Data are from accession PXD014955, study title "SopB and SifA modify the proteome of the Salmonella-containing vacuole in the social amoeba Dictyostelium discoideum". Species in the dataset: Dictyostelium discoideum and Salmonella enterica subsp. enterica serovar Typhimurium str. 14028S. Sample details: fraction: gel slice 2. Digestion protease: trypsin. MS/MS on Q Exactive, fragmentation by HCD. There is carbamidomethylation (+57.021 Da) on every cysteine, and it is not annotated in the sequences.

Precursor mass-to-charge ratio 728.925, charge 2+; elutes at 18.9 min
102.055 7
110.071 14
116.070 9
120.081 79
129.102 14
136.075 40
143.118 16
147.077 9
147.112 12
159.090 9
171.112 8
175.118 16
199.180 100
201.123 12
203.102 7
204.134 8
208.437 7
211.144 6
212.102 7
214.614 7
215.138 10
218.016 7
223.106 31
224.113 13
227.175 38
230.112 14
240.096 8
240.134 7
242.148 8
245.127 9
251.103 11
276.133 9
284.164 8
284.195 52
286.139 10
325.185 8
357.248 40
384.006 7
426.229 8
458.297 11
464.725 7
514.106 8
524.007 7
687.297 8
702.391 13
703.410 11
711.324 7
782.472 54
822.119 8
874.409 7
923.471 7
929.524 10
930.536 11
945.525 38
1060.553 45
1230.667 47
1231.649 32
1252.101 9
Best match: ILGIDYPNLTPIK (secure, 99%)
Modifications: none; Molecular formula: C69H113N15O19; Theoretical neutral mass: 1455.8337 Da; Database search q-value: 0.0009; Species: Dictyostelium discoideum
Peak annotations: 147.11 = y1, 357.25 = y3, 458.30 = y4, 782.47 = y7, 1060.55 = y9, 1230.67 = y11, 227.18 = b2, 284.20 = b3, 129.10 = y1-H2O, 199.18 = a2, 143.12 = internal-LG-CO, 171.11 = internal-LG, 211.14 = internal-PI, 212.10 = internal-PN, 215.14 = internal-LT, 286.14 = internal-GID, 325.19 = internal-PNL, 426.23 = internal-PNLT, 136.08 = imm. Y